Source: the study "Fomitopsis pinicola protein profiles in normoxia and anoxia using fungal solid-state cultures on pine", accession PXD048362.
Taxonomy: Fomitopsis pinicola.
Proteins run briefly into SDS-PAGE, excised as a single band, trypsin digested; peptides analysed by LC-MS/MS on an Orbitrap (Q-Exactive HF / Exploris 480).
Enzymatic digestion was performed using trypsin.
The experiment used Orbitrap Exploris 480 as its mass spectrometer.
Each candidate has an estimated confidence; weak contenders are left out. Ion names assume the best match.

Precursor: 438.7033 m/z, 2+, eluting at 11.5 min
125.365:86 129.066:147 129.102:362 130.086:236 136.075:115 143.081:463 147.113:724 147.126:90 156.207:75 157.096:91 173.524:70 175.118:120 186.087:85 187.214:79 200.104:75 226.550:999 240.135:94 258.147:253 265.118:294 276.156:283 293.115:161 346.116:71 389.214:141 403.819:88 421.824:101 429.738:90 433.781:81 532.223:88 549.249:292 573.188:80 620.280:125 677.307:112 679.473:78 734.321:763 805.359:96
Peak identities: y1 +K 147.11, y3 +NQ 389.21, y4 +C[+57.0215] 549.25, y5 +A 620.28, y6 +G 677.31, y7 +G 734.32, y8 +A 805.36, b2 +AA 143.08, b3 +G 200.10, y1-H2O 129.10, y1-NH3 130.09, y2-NH3 258.15, y4-NH3 532.22, int(AG) 129.07, int(AGG) 186.09, int(AC[+57.0215]N) 346.12
Best hit: AAGGAC[+57.0215]NQK
Confidence in the match: very strong
Runners-up: nothing close
Mods: carbamidomethylation on C6
Monoisotopic mass: 875.3920 Da
Mass error: +0.1 ppm
Matched intensity: 57%
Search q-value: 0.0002
Source protein: Argonaute-like protein (FOMPIDRAFT_1023402, S8ECS4)
Observed mass: 875.392 Da